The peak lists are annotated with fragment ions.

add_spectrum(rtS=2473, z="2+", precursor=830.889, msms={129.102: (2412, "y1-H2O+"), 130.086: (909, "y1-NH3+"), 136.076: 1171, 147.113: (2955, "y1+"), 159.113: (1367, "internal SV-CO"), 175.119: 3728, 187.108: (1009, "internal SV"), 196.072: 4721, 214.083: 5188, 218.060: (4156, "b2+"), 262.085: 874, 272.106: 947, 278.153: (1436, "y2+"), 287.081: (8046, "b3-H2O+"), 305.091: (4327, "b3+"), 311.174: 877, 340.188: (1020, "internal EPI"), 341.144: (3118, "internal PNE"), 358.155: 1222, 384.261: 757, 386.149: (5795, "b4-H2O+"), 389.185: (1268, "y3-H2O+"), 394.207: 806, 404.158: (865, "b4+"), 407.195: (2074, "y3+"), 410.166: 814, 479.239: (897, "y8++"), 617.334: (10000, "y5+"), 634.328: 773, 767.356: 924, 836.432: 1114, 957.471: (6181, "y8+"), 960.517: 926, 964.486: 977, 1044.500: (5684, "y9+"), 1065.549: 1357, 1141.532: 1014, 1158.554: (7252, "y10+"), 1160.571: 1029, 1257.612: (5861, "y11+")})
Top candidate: GC[Carbamidomethyl]SVVNSPNEPIEMK
ID confidence: 99%
Share of listed intensity explained: 72% | Measured neutral mass: 1659.763 Da | Order not shown by the fragments: G1-C2, P8-E10, P11-I12

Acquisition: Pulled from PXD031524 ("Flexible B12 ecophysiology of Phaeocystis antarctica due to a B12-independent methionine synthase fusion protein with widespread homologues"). In terms of species, the sample is from Phaeocystis antarctica. The peptides come from proteins digested with trypsin. The instrument used was Q Exactive.